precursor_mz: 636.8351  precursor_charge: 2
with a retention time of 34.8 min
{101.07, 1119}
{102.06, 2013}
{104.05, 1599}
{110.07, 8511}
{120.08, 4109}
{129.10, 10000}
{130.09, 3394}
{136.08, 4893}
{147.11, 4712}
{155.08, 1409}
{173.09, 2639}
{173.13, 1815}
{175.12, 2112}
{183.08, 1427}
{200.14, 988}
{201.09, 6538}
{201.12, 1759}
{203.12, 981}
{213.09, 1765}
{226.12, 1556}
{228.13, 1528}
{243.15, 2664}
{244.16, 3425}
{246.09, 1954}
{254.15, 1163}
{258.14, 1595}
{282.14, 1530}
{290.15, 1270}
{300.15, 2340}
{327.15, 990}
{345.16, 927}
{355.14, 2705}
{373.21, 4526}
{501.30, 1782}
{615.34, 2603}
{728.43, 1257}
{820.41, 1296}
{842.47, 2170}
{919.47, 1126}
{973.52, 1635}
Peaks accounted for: 373.21 y(4) | 501.30 y(5) | 615.34 y(6) | 728.43 y(7) | 842.47 y(8) | 973.52 y(9) | 201.09 b(2) | 300.15 b(3) | 201.12 y(2)-H2O | 258.14 y(3)-H2O | 183.08 b(2)-H2O | 282.14 b(3)-H2O | 102.06 a(1) | 173.09 a(2) | 345.16 int. VMN | 104.05 immonium M
Best match: EAVMNINKPGSL (almost certain, 99%)
Mods: none
Chemical formula: C54H93N15O18S
Calculated monoisotopic mass: 1271.6544 Da
Error: +1.0 ppm
Cleavages seen: 7 of 11
Peptide ends: one end was not made by the enzyme
Order not shown by the fragments: E1-A2, P9-L12

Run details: Peptides were generated by digestion with trypsin. Which instrument? Q Exactive HF-X.